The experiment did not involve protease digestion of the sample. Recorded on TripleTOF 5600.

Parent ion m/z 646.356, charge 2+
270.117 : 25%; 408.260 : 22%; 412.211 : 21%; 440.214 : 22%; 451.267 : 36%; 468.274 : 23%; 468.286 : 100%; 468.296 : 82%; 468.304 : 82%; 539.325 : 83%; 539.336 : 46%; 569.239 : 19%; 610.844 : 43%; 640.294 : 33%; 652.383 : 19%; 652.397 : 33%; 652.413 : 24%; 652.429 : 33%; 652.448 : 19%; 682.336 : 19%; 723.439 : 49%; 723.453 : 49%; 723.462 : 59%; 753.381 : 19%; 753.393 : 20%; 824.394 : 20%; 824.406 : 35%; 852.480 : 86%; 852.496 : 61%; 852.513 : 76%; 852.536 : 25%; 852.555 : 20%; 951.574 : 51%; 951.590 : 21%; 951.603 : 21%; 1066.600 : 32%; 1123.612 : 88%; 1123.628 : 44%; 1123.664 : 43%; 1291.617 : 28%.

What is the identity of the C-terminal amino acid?
It is arginine (R).

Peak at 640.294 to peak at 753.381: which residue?
They sit 113.087 apart, and that matches leucine or isoleucine (L/I) (residue mass 113.084).

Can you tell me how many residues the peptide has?
A total of 13 residues.

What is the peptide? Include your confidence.
APGDVEALAPPVR
Assignment confidence: 0.99

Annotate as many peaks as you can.
  468.30 y4
  539.33 y5
  652.41 y6
  723.45 y7
  852.50 y8
  951.57 y9
  1066.60 y10
  1123.61 y11
  610.84 y12 2+
  440.21 b5
  640.29 b7
  753.38 b8
  824.41 b9
  451.27 y4-NH3

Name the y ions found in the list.
y4, y5, y6, y7, y8, y9, y10, y11 and y12.

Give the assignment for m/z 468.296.
Peak at m/z 468.296, assigned y4: the last 4 residues (PPVR), charge 1+.

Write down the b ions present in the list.
b5, b7, b8 and b9.